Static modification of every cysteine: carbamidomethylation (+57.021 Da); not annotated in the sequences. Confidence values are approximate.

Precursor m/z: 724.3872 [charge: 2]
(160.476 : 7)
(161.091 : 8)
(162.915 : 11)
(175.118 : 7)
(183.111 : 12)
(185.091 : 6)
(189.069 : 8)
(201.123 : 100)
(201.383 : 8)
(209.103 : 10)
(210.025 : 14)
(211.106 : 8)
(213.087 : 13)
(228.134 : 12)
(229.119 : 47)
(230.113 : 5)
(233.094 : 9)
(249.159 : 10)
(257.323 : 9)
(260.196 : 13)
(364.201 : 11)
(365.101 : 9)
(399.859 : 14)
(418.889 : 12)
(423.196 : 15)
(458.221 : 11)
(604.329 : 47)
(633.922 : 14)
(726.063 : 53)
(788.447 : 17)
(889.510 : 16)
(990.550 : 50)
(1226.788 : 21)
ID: DLTQTTAITNELK
Estimated probability: 99%
PTMs: none; Precursor error: +2.2 ppm; Bond coverage: 6 of 12; Order taken from the database: D1-L2, T3-Q4, A7-I8, T9-E11, L12-K13
What each peak is:
m/z 201.12: a2
m/z 211.11: b2-H2O
m/z 229.12: b2
m/z 230.11: TQ internal
m/z 260.20: y2
m/z 458.22: b4
m/z 604.33: y5
m/z 788.45: y7
m/z 889.51: y8
m/z 990.55: y9

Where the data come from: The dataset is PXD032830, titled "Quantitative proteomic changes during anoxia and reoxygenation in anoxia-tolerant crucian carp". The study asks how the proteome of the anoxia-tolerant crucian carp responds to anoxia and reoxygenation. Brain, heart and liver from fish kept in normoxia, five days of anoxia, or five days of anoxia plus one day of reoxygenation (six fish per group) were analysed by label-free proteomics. Experimental condition: organism: Carassius carassius. Digested with trypsin. The peptides were measured on Q Exactive.